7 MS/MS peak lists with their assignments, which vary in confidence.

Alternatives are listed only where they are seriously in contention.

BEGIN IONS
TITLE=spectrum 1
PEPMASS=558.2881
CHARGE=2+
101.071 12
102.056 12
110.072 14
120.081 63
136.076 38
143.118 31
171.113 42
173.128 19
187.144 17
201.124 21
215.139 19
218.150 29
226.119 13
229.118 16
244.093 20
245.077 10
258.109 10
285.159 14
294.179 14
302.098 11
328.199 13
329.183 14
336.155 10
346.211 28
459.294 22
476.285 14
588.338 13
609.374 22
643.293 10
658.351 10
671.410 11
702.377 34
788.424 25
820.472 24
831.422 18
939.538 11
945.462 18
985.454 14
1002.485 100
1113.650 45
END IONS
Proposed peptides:
- IGNENEIQAK (confidence 0.99)
Theoretical neutral mass: 1114.5619 Da
Bond coverage: 8 of 9
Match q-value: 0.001
Protein: Phosphate acetyltransferase (pta, P39646)
Assignments: 218.150 y2; 346.211 y3; 459.294 y4; 588.338 y5; 702.377 y6; 831.422 y7; 945.462 y8; 1002.485 y9; 171.113 b2; 285.159 b3; 201.124 y2-NH3; 328.199 y3-H2O; 329.183 y3-NH3; 985.454 y9-NH3; 143.118 a2; 244.093 internal NE; 101.071 Imm-Q; 102.056 Imm-E

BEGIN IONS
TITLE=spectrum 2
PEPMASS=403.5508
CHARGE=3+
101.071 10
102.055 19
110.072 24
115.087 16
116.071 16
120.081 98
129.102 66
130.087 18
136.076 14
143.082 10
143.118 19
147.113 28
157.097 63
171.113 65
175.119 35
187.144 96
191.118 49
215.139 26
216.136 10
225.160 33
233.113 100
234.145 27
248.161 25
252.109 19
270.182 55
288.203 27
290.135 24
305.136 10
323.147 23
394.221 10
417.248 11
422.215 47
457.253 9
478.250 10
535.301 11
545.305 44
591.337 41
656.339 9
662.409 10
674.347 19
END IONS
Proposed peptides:
- HNAVIEGAE(me)VR (confidence 0.65)
- other (confidence 0.35)
Assignments: 175.119 y1; 417.248 y3; 545.305 y5; 674.347 y6; 394.221 y7^2; 252.109 b2; 323.147 b3; 422.215 b4; 535.301 b5; 656.339 y6-H2O; 305.136 b3-H2O; 102.055 Imm-E; 110.072 Imm-H

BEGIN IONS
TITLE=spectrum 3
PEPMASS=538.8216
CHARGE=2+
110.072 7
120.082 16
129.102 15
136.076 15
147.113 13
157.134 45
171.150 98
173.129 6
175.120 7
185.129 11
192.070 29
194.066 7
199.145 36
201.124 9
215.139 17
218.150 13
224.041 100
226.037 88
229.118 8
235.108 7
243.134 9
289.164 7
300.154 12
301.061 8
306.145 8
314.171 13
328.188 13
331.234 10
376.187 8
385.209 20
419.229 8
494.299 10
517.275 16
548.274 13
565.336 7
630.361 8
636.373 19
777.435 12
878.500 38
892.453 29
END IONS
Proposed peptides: no reliable match

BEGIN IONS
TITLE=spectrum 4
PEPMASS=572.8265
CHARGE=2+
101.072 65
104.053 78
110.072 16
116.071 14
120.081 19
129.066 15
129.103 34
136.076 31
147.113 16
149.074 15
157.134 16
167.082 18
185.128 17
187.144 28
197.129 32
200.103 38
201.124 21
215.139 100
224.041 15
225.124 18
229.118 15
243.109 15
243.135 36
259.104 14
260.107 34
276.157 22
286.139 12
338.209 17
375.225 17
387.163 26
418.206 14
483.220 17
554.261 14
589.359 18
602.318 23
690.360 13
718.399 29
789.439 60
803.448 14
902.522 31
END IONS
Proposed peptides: none found

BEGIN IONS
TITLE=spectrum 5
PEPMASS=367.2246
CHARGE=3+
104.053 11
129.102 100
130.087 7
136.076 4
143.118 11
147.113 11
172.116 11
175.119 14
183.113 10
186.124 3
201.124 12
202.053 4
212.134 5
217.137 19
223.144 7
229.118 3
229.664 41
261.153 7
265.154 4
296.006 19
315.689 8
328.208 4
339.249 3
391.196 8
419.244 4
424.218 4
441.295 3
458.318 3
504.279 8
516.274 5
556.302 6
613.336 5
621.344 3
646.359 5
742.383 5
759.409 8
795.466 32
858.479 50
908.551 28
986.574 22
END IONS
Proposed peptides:
- LKVEGDLR(me)R (confidence 0.90)
Theoretical neutral mass: 1098.6509 Da
Bond coverage: 6 of 8
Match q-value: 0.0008
Protein: Small ribosomal subunit protein uS13 (rpsM, P20282)
Assignments: 175.119 y1; 458.318 y3; 229.664 y3^2; 315.689 y5^2; 759.409 y6; 858.479 y7; 986.574 y8; 328.208 y2-NH3; 441.295 y3-NH3; 613.336 y5-NH3; 742.383 y6-NH3

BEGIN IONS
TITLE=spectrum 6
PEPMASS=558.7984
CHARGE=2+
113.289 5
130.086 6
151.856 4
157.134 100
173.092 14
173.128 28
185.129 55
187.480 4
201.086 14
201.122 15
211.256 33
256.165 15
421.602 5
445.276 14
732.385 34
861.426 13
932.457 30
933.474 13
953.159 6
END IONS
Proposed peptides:
- AIAETAN(deam)GQIK (confidence 0.85)
- other (confidence 0.15)
Theoretical neutral mass: 1115.5823 Da
Bond coverage: 4 of 10
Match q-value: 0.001
Protein: Uncharacterized protein YvlB (yvlB, O34628)
Assignments: 445.276 y4; 732.385 y7; 861.426 y8; 932.457 y9; 185.129 b2; 256.165 b3; 130.086 y1-NH3; 157.134 a2; 173.092 internal TA; 201.086 internal AE

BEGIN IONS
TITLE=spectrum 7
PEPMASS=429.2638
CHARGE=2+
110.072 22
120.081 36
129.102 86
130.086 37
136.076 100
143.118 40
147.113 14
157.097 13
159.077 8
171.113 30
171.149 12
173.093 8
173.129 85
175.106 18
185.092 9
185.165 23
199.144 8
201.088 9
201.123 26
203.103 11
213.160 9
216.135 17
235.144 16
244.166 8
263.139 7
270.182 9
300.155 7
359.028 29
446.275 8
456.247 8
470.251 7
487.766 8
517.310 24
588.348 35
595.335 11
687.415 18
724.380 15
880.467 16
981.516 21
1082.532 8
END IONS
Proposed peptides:
- GIVAASLGR(me) (confidence 0.85)
- other (confidence 0.15)
Theoretical neutral mass: 856.5131 Da
Bond coverage: 4 of 8
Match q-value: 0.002
Protein: CTP synthase (pyrG, P13242)
Assignments: 446.275 y4; 517.310 y5; 588.348 y6; 687.415 y7; 171.113 b2; 270.182 b3; 143.118 a2

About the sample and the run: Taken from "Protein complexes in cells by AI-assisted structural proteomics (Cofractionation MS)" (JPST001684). The analysed material came from Bacillus subtilis subsp. subtilis str. 168. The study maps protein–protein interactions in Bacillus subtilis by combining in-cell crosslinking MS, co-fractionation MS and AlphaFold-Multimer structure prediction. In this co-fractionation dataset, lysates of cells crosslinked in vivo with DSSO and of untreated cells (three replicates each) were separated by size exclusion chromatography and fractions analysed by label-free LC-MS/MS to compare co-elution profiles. Proteins were cut into peptides with trypsin. What were the spectra measured on? Q Exactive.